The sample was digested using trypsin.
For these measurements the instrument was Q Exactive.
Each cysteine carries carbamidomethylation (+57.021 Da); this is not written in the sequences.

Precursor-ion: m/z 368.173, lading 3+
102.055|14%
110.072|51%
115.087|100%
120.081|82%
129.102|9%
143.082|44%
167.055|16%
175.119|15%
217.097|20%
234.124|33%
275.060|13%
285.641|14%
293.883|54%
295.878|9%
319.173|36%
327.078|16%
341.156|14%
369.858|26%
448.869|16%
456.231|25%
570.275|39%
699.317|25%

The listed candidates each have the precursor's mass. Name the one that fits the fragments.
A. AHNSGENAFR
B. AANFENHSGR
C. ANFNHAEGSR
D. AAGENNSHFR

B fits best.

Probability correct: 0.99
Annotation: {"immonium E": 102.055, "immonium H": 110.072, "a2": 115.087, "immonium F": 120.081, "b2": 143.082, "y1": 175.119, "y5++": 285.641, "y3": 319.173, "y6-H2O++": 341.156, "y4": 456.231, "y5": 570.275, "y6": 699.317}